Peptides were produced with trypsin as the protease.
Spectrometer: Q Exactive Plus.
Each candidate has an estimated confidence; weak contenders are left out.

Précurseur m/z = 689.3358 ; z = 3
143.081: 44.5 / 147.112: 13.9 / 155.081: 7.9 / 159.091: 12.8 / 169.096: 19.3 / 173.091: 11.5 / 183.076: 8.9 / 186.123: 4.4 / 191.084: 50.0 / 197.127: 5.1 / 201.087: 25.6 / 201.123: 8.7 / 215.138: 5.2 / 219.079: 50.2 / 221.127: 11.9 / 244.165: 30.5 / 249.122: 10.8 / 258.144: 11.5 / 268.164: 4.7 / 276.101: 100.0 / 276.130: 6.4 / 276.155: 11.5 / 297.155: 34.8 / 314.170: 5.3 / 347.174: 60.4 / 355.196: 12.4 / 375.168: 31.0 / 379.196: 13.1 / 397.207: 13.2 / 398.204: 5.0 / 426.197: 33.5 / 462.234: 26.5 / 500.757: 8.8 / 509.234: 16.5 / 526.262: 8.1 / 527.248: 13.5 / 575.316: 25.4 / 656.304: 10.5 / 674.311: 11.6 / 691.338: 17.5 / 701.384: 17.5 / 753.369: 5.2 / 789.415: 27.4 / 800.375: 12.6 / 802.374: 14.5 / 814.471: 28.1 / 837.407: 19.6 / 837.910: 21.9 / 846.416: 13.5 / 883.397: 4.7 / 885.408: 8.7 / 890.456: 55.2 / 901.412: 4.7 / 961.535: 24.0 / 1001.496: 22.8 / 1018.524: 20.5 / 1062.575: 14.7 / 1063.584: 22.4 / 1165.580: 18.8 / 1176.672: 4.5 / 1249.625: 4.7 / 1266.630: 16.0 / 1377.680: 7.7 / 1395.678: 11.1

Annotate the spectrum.
147.112 [y_1], 159.091 [Imm-W], 169.096 [int(PA)], 191.084 [a_2], 197.127 [int(VP)], 201.123 [int(TV)], 219.079 [b_2], 221.127 [int(TF-CO)], 249.122 [int(TF)], 258.144 [y_2-H2O], 268.164 [int(VPA)], 276.101 [b_3], 276.155 [y_2], 297.155 [int(PAQ)], 347.174 [a_4], 375.168 [b_4], 426.197 [int(PAQE)], 462.234 [y_3], 500.757 [y_8-H2O++], 527.248 [int(PAQET)], 575.316 [y_4], 674.311 [int(PAQETF)], 753.369 [y_12-H2O++], 789.415 [y_6], 837.407 [y_14-H2O++], 837.910 [y_14-NH3++], 846.416 [y_14++], 883.397 [b_9-H2O], 890.456 [y_7], 901.412 [b_9], 1001.496 [y_8-NH3], 1018.524 [y_8], 1165.580 [y_9], 1266.630 [y_10], 1377.680 [y_11-H2O], 1395.678 [y_11]

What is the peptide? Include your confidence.
SMGVPAQETFQTVDLWEK, probability 99%

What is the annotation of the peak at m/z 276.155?
The peak at m/z 276.155 is assigned to y_2, which represents the last 2 residues (EK), charge 1+.